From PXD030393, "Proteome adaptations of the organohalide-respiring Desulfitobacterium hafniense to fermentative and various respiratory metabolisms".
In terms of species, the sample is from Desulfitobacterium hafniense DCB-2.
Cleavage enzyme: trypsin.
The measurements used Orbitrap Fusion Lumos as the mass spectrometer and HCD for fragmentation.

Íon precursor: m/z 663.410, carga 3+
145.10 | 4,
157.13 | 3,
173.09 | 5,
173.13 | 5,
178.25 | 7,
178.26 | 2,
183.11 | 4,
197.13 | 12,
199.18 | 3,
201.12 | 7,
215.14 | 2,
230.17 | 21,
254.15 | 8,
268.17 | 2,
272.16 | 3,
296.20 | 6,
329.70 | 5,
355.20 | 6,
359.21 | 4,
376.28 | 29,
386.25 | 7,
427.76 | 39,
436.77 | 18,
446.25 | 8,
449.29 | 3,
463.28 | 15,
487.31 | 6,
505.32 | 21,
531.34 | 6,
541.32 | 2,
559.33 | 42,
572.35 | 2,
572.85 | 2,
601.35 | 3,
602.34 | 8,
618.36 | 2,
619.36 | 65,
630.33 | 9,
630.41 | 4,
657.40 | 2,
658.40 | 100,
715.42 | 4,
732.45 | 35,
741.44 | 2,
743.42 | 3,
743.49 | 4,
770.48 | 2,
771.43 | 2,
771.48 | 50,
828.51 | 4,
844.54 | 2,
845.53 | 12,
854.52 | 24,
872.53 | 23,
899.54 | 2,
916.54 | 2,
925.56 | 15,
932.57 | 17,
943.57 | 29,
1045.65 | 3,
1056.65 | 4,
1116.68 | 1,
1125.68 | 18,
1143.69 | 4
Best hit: [+229.1629]-ESLVITAISLINEK[+229.1629]
Estimated probability: 99%
Other contenders: none found
Chemical formula: C84[13C]8H160N18[15N]2O27
Calculated mass: 1987.1971 Da
Matched intensity: 81%
Bonds covered: 13 of 13
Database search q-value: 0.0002
Source protein: Transcriptional regulator, TetR family (Dhaf_4542, B8FWP5)
Residues: 10-23
Neutral mass: 1987.208 Da
Order not shown by the fragments: none
What each peak is:
145.10 | 4 "int(TA-28)",
157.13 | 3 "unassigned",
173.09 | 5 "int(TA)",
173.13 | 5 "int(SL-28)",
178.25 | 7 "unassigned",
178.26 | 2 "unassigned",
183.11 | 4 "int(SL-18)",
197.13 | 12 "int(IT-18)",
199.18 | 3 "unassigned",
201.12 | 7 "int(SL)",
215.14 | 2 "int(IT)",
230.17 | 21 "whole tag",
254.15 | 8 "int(AIS-18)",
268.17 | 2 "unassigned",
272.16 | 3 "int(AIS)",
296.20 | 6 "unassigned",
329.70 | 5 "unassigned",
355.20 | 6 "unassigned",
359.21 | 4 "b1",
376.28 | 29 "y1",
386.25 | 7 "unassigned",
427.76 | 39 "unassigned",
436.77 | 18 "unassigned",
446.25 | 8 "b2",
449.29 | 3 "unassigned",
463.28 | 15 "unassigned",
487.31 | 6 "y2-18",
505.32 | 21 "y2",
531.34 | 6 "a3",
541.32 | 2 "b3-18",
559.33 | 42 "b3",
572.35 | 2 "unassigned",
572.85 | 2 "unassigned",
601.35 | 3 "y3-18",
602.34 | 8 "y3-17",
618.36 | 2 "unassigned",
619.36 | 65 "y3",
630.33 | 9 "unassigned",
630.41 | 4 "a4",
657.40 | 2 "unassigned",
658.40 | 100 "b4",
715.42 | 4 "y4-17",
732.45 | 35 "y4",
741.44 | 2 "unassigned",
743.42 | 3 "unassigned",
743.49 | 4 "a5",
770.48 | 2 "unassigned",
771.43 | 2 "unassigned",
771.48 | 50 "b5",
828.51 | 4 "y5-17",
844.54 | 2 "a6",
845.53 | 12 "y5",
854.52 | 24 "b6-18",
872.53 | 23 "b6",
899.54 | 2 "unassigned",
916.54 | 2 "unassigned",
925.56 | 15 "b7-18",
932.57 | 17 "y6",
943.57 | 29 "b7",
1045.65 | 3 "y7",
1056.65 | 4 "b8",
1116.68 | 1 "y8",
1125.68 | 18 "b9-18",
1143.69 | 4 "b9"